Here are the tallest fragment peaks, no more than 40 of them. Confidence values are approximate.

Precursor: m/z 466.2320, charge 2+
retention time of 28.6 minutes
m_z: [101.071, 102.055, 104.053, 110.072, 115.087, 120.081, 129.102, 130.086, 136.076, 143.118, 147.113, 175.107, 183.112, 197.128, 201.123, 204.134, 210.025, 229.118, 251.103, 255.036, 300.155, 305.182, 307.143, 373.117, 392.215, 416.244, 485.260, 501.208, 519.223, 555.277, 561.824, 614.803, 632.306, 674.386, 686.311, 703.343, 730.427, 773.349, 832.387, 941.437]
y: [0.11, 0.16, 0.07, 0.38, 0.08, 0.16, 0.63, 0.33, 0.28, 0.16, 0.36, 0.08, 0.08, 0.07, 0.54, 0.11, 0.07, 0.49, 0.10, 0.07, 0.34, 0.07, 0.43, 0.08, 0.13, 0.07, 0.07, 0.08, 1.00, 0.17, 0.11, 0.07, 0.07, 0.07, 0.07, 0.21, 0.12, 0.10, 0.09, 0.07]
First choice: VEAIPN[Deamidated]C[Carbamidomethyl]K
Chance of being right: 99%
Modifications: deamidation on N6 and carbamidomethylation on C7 | Theoretical neutral mass: 930.4481 Da | Error: +1.5 ppm | Bond coverage: 6 of 7 | From protein: Neutral amino acid transporter A (SLC1A4, P43007) | Organism: Homo sapiens | Stretches of unproven order: P5-N6
Ion assignments: {"147.113": "y1", "307.143": "y2", "519.223": "y4", "632.306": "y5", "703.343": "y6", "832.387": "y7", "229.118": "b2", "300.155": "b3", "129.102": "y1-18", "130.086": "y1-17", "686.311": "y6-17", "201.123": "a2", "373.117": "int PN[Deamidated]C[Carbamidomethyl]", "102.055": "immonium E"}

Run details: This sample is of Homo sapiens origin. Protease: trypsin. Precursor fragmentation: HCD.